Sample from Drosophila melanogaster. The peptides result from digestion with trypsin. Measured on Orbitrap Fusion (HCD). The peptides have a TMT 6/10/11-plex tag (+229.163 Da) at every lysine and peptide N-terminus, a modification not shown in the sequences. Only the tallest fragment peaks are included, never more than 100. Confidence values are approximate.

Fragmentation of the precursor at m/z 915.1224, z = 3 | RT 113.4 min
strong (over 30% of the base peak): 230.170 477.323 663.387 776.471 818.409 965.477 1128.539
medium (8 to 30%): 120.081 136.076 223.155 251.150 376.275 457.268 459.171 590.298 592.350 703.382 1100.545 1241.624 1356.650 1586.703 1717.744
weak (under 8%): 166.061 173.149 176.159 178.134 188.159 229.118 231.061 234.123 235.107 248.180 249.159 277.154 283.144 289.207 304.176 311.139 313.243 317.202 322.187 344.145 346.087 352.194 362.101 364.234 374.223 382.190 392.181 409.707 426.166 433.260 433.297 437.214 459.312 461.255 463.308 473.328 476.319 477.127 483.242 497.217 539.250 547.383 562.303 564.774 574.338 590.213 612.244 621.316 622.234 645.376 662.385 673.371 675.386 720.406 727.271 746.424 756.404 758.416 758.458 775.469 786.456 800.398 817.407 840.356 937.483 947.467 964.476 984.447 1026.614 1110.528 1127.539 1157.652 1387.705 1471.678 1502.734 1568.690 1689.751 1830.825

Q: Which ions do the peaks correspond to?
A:
818.41 b6
663.39 y4
477.32 y2
965.48 b7
776.47 y5
1128.54 b8
230.17 tag ion
590.30 b4
136.08 imm. Y
1586.70 b12
223.16 internal-IH-CO
592.35 y3
376.28 y1
120.08 imm. F
251.15 internal-IH
703.38 b5
1717.74 b13
457.27 y6 2+
1100.55 a8
1241.62 b9
459.17 internal-IDDD
1356.65 b10
937.48 a7
346.09 internal-DDD
562.30 a4
461.26 b3
1471.68 b11
1026.61 y7
229.12 internal-LD
317.20 b1
1830.83 b14
249.16 internal-YI-CO
382.19 internal-MIH
437.21 internal-HIAD
374.22 b2
800.40 b6-H2O
675.39 a5
645.38 y4-H2O
277.15 internal-YI
344.15 internal-IDD
459.31 y2-H2O
392.18 internal-YID
231.06 internal-DD
1110.53 b8-H2O
1502.73 y11
947.47 b7-H2O
984.45 b15 2+
758.46 y5-H2O
289.21 a1
311.14 internal-FY
433.26 a3
477.13 internal-DDDM
1568.69 b12-H2O
1157.65 y8
283.14 internal-FY-CO
322.19 internal-HIA
364.23 internal-IHI
539.25 internal-LDFY
1689.75 a13
497.22 internal-DMIH
1387.71 y10
426.17 internal-DFY
362.10 internal-DDM
574.34 y3-H2O

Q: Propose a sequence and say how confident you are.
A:
#1 SGSELDFYIDDDMIHIADTK - 99%